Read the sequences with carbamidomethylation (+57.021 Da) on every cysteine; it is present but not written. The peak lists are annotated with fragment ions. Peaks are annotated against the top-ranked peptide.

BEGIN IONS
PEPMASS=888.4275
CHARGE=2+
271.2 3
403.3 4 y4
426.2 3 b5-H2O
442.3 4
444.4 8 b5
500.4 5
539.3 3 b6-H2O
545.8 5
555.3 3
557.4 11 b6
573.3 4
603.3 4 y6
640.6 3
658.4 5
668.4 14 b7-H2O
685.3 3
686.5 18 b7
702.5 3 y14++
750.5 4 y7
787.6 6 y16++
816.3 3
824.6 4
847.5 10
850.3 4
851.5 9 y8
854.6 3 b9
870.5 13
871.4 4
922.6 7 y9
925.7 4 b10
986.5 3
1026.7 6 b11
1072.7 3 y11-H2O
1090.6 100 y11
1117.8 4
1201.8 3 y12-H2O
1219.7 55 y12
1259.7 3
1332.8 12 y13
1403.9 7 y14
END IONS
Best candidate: DSGLAIEPAATM[Oxidation]AEGAQK
Confidence: confident, 99%
Mods: oxidation on M12 | Error: -0.2 ppm | Bond coverage: 10 of 17 | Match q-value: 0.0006 | From protein: Succinate--CoA ligase [ADP-forming] subunit beta (sucC, A6QGE5) | Position in protein: 363-380

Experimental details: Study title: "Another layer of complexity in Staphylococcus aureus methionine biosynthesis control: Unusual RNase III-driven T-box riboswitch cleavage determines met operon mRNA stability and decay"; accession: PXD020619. Taxon: Staphylococcus aureus subsp. aureus str. Newman. Sample details: strain: Newman; material: cells; medium: chemically defined medium without methionine; treatment: methionine addition after methionine deprivation; dose: 10 mM methionine. Proteolysis was carried out with trypsin. Low-resolution MS/MS; allow 0.5 m/z on fragment masses.